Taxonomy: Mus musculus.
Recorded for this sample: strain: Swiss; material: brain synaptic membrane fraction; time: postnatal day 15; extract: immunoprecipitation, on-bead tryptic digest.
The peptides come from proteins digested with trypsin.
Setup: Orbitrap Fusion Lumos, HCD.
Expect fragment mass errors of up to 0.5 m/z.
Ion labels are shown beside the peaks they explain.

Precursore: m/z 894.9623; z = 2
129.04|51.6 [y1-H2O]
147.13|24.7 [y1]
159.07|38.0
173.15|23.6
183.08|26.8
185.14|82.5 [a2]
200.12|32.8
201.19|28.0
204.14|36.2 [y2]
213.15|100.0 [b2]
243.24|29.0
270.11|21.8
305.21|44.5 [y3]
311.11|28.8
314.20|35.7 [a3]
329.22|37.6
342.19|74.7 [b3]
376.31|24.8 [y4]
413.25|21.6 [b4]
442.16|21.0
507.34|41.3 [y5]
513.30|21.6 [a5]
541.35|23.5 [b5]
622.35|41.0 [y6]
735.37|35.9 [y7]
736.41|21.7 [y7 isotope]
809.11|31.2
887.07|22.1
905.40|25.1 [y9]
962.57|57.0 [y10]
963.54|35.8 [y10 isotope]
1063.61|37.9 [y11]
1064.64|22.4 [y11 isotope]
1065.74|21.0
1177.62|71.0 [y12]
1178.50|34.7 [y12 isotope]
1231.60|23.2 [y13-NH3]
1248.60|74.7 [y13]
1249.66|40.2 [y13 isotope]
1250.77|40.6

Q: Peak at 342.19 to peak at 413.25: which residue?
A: The interval measures 71.06 and matches alanine (A), residue mass 71.04.

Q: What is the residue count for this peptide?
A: 18 residues in total.

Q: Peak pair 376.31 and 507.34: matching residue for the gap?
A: The spacing of 131.03 matches methionine (M), whose residue mass is 131.04.

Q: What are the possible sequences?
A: VLEAQANTGGIIDMATGK, 99%